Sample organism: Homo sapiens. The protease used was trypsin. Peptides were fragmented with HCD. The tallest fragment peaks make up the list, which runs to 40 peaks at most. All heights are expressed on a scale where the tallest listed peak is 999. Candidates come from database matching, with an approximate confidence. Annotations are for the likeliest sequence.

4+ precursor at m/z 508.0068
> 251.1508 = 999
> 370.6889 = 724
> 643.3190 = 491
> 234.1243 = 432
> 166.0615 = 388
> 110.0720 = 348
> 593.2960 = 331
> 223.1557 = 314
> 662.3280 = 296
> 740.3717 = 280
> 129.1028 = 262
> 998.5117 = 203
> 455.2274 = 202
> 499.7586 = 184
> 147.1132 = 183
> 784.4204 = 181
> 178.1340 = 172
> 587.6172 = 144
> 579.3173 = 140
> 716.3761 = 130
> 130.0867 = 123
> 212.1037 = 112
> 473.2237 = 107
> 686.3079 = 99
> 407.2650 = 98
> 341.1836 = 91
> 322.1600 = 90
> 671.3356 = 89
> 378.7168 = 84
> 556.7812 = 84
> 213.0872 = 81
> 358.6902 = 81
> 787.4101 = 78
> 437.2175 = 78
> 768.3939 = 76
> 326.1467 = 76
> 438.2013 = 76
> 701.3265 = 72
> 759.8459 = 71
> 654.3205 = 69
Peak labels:
  147.1132 y1
  407.2650 y3
  579.3173 y5
  716.3761 y6
  358.6902 y6++
  787.4101 y7
  998.5117 y9
  499.7586 y9++
  556.7812 y10++
  662.3280 y12++
  593.2960 y16+++
  251.1508 b2
  129.1028 y1-H2O
  130.0867 y1-NH3
  784.4204 b7-H2O
  223.1557 a2
  212.1037 internal-NP
  213.0872 internal-PD
  326.1467 internal-NPN
  341.1836 internal-PDK
  455.2274 internal-PDKN
  110.0720 H immonium
Sequence: LHPDKNPNNPNAHGDFLK at M+1
ID confidence: high
Chemical formula: C89H134N28O27 | Cleavages seen: 9 of 17 | Residues whose order the peaks leave open: L1-H2, P3-N6, P7-N8, P10-N11, G14-D15, F16-L17